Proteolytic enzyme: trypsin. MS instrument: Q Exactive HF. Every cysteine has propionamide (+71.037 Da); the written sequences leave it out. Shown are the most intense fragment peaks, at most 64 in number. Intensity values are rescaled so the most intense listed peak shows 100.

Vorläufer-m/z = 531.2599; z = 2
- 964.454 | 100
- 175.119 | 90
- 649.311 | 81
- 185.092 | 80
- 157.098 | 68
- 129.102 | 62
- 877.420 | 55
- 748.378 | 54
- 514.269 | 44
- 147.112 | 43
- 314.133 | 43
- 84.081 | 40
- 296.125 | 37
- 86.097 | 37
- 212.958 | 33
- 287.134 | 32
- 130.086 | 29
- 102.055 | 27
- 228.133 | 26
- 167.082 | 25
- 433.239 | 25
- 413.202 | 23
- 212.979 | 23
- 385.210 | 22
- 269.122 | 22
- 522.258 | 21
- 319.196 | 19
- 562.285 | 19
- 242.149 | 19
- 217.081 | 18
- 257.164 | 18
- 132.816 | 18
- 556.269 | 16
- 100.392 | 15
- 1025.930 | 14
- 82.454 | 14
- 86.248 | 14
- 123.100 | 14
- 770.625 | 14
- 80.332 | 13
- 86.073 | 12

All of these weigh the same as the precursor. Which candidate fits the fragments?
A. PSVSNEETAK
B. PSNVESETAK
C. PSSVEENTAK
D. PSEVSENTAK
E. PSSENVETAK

Candidate D. Matched ions (b and y): 5 for A, 5 for B, 7 for C, 11 for D and 5 for E.

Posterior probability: 0.99
Assigned peaks:
147.112: y(1)
319.196: y(3)
433.239: y(4)
562.285: y(5)
649.311: y(6)
748.378: y(7)
877.420: y(8)
964.454: y(9)
185.092: b(2)
314.133: b(3)
413.202: b(4)
129.102: y(1)-H2O
130.086: y(1)-NH3
167.082: b(2)-H2O
296.125: b(3)-H2O
157.098: a(2)
385.210: a(4)
217.081: int(SE)
269.122: int(NTA-H2O)
287.134: int(NTA)
84.081: imm K-NH3
102.055: imm E